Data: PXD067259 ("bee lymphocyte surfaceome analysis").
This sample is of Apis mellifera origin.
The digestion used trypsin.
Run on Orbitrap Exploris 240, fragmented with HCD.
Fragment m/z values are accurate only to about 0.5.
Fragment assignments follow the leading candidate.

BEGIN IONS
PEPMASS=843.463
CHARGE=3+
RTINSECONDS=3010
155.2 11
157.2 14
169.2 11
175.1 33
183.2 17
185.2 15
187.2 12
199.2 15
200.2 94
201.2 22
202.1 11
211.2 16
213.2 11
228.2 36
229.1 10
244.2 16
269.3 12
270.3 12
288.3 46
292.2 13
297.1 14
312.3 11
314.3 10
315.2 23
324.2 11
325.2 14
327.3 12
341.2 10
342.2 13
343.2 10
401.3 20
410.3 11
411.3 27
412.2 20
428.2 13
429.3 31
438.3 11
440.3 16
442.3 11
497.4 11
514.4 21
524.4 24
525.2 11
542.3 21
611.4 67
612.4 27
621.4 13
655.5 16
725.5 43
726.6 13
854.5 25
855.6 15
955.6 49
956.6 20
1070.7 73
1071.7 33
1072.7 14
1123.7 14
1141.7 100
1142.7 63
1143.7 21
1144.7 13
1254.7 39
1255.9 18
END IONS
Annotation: 1141.7 y(10), 200.2 a(2), 1070.7 y(9), 611.4 y(5), 1142.7 y(10)+i, 955.6 y(8), 288.3 y(2), 725.5 y(6), 1254.7 y(11), 228.2 b(2), 175.1 y(1), 1071.7 y(9)+i, 429.3 b(4), 612.4 y(5)+i, 411.3 b(4)-H2O, 854.5 y(7), 524.4 b(5)-H2O, 542.3 b(5), 514.4 y(4), 956.6 y(8)+i, 401.3 y(3), 1255.9 y(11)+i, 655.5 b(6), 211.2 b(2)-NH3, 855.6 y(7)+i, 325.2 b(3)-NH3, 342.2 b(3), 726.6 y(6)+i, 324.2 b(3)-H2O, 497.4 y(4)-NH3, 525.2 b(5)-H2O+i, 314.3 a(3)
Top candidate: NINSLLYQGTGLIADTENPLILR
Estimated confidence: high, 99%
Formula: C112H186N30O36 | Calculated monoisotopic mass: 2527.3646 Da | Matched intensity: 70% | Bond coverage: 16 of 22 | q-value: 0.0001 | Organism: Apis mellifera